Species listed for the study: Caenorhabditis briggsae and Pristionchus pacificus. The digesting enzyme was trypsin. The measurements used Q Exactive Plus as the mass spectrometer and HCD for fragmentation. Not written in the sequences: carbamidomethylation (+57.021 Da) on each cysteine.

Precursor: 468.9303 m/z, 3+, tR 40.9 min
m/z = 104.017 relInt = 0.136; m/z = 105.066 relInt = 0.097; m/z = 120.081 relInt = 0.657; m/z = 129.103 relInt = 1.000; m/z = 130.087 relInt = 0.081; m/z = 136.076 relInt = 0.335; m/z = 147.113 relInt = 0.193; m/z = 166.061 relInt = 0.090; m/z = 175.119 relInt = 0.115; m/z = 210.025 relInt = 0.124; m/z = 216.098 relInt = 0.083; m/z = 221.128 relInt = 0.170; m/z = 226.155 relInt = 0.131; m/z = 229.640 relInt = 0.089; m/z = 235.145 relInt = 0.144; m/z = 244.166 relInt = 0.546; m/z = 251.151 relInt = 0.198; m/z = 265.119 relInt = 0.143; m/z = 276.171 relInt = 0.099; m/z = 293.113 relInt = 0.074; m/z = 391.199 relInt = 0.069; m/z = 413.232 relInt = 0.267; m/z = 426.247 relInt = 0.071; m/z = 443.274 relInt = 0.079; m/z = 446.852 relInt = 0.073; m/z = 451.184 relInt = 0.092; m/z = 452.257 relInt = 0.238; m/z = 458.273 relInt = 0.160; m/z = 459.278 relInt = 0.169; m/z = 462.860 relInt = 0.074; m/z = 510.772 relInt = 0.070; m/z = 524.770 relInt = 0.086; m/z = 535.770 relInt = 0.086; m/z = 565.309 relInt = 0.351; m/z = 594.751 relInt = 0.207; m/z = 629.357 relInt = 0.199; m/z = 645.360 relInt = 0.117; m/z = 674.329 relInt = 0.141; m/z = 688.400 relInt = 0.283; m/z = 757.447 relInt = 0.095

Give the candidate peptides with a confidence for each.
FKDEKGETLLPK (confident)

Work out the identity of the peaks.
ion	m/z
imm F	120.08
y1-H2O	129.10
y1-NH3	130.09
y1	147.11
y2-H2O	226.16
y2	244.17
b2	276.17
b3	391.20
y8^2+	443.27
b9^2+	524.77
y10^2+	565.31
y11^2+	629.36
y7	757.45

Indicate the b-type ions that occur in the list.
b2, b3 and b9.

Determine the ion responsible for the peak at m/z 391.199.
The ion b3 accounts for m/z 391.199: the first 3 residues (FKD), charge 1+.

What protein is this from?
6-phosphogluconate dehydrogenase, decarboxylating (WBGene00093710, A0A2A6BDU8, Pristionchus pacificus), residues 1187 to 1198 (not unique: other genes encoding it, 4).